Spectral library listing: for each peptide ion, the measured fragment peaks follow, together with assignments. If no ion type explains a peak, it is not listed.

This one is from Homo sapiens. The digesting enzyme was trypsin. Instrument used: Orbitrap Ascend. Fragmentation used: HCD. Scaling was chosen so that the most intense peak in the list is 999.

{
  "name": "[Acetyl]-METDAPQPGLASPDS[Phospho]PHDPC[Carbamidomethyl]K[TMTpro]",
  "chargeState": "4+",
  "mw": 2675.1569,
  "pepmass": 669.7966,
  "mzs": [146.064, 155.082, 167.082, 174.059, 185.093, 198.124, 226.119, 235.120, 268.166, 303.102, 328.115, 339.204, 346.126, 354.707, 380.194, 426.236, 451.322, 501.167, 529.277, 563.788, 572.204, 708.406, 713.344, 718.816, 729.226, 748.863, 762.332, 797.851, 823.434, 882.442, 931.431, 1057.553],
  "intensities": [317, 202, 74, 226, 90, 116, 591, 80, 132, 112, 143, 86, 78, 74, 84, 76, 117, 125, 230, 191, 157, 999, 210, 265, 86, 183, 158, 125, 217, 395, 225, 98],
  "annotation": ["a1", "internal PG", "internal SP-H2O", "b1", "internal SP", "internal PQ-CO", "internal PQ", "internal PH", "internal PGL", "b2", "internal ETD-H2O", "internal PGLA", "internal ETD", "y3 2+", "internal PQPG", "internal PGLAS", "y1", "b4-H2O", "y6 2+", "y7-H3PO4 2+", "b5-H2O", "y3", "y10-H3PO4 2+", "y9 2+", "internal PDS[Phospho]PHD", "y11-H3PO4 2+", "y10 2+", "y11 2+", "y4", "y14-H3PO4 2+", "y14 2+", "y6"]
}
Probability correct: 99%

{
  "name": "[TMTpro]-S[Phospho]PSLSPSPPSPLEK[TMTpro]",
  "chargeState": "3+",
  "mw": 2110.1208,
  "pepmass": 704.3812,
  "mzs": [157.097, 167.081, 183.149, 185.092, 195.113, 211.144, 264.134, 282.145, 395.753, 451.320, 472.213, 487.795, 536.322, 558.321, 580.363, 638.287, 671.405, 693.447, 751.371, 758.436, 769.381, 790.499, 838.402, 856.414, 877.531, 942.521, 974.584, 1022.487, 1040.498, 1071.636],
  "intensities": [109, 77, 101, 103, 51, 45, 59, 190, 170, 184, 39, 53, 999, 35, 260, 87, 75, 111, 118, 145, 43, 427, 235, 53, 112, 192, 234, 204, 69, 80],
  "annotation": ["internal PS-CO", "internal PS-H2O", "internal PL-CO", "internal PS", "internal PP", "internal PL", "internal PSP-H2O", "internal PSP", "y4 2+", "y1", "b1", "y6 2+", "y7 2+", "b3-H3PO4", "y2", "b3-H2O", "b4-H3PO4", "y3", "b4-H2O", "b5-H3PO4", "b4", "y4", "b5-H2O", "b5", "y5", "b7-H3PO4", "y6", "b7-H2O", "b7", "y7"]
}
Probability correct: 99%

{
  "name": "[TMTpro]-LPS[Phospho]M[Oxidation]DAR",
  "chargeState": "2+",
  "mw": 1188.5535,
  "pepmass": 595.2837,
  "mzs": [158.092, 175.119, 229.129, 246.156, 305.214, 390.303, 418.298, 546.295, 563.285, 584.372, 674.292, 846.434],
  "intensities": [30, 80, 32, 682, 31, 60, 315, 999, 36, 21, 73, 117],
  "annotation": ["y1-NH3", "y1", "y2-NH3", "y2", "tag ion", "a1", "b1", "parent-H3PO4 2+", "parent-CH4SO 2+", "b3-H3PO4", "y6-H3PO4", "b5-H3PO4"]
}
Probability correct: 99%